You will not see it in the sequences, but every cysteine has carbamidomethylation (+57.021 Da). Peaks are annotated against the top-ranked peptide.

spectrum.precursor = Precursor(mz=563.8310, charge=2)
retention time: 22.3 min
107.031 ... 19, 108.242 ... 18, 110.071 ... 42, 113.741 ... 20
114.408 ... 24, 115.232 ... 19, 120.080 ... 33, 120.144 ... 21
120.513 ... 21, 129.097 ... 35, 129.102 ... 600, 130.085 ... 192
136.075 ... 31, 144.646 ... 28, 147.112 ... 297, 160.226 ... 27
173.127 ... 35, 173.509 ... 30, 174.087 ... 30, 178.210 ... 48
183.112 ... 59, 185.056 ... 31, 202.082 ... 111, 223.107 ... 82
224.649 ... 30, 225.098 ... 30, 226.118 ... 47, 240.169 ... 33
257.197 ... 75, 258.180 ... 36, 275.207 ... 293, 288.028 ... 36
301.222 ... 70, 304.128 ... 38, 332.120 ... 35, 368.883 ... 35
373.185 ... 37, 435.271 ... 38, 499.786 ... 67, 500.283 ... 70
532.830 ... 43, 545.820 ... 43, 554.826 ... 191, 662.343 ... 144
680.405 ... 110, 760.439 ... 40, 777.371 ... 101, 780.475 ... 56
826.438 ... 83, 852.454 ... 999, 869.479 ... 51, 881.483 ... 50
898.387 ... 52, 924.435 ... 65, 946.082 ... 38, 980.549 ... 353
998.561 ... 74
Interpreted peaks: none made
Call: unidentified

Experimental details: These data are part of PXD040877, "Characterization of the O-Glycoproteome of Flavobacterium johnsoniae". Sample origin: Flavobacterium johnsoniae UW101. Conditions of this sample: strain: UW101; extract: SDS-PAGE gel bands, trypsin digest. The protease used was trypsin. MS used: Orbitrap Fusion Lumos.